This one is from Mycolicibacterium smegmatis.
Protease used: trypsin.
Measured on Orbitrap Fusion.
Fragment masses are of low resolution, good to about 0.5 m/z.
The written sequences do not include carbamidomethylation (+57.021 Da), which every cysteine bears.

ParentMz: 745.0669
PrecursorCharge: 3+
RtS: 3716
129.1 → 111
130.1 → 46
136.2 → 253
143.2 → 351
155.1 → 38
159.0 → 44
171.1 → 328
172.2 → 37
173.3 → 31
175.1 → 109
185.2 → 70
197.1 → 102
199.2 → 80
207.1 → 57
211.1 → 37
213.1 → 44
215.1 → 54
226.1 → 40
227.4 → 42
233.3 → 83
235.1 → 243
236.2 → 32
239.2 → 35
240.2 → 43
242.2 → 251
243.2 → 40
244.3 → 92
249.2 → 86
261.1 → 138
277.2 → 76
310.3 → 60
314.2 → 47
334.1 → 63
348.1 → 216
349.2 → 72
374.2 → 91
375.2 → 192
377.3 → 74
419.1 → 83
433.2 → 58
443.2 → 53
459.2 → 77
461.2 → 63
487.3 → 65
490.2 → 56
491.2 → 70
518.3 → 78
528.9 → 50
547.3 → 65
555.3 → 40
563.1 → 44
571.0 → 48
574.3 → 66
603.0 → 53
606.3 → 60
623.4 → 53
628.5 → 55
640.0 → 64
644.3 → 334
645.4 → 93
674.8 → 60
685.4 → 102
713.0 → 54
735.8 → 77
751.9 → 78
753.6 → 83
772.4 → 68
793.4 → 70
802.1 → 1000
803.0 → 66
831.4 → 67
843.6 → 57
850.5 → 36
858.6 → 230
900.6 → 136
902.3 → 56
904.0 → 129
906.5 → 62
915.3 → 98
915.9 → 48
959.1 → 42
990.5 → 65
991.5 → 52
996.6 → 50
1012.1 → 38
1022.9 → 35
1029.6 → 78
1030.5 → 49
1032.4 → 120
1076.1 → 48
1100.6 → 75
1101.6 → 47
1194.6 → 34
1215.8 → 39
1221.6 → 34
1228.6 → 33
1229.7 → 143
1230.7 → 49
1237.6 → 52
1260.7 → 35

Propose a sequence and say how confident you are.
- AVAYLLPYIEAEKKPGDAER | 99%

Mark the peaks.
{"immonium Y": 136.2, "a_2": 143.2, "b_2": 171.1, "y_1": 175.1, "b_3": 242.2, "y_3": 375.2, "y_4": 490.2, "b_5": 518.3, "y_5": 547.3, "y_6": 644.3, "y_6 iso1": 645.4, "y_13++": 753.6, "y_7": 772.4, "y_14++": 802.1, "y_15++": 858.6, "y_8": 900.6, "y_16++": 915.3, "y_17++": 996.6, "y_9": 1029.6, "y_9 iso1": 1030.5, "y_18++": 1032.4, "y_10": 1100.6, "y_10 iso1": 1101.6, "y_11": 1229.7, "y_11 iso1": 1230.7}

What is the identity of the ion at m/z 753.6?
m/z 753.6 is labelled y_13++, which refers to the last 13 residues (YIEAEKKPGDAER), charge 2+.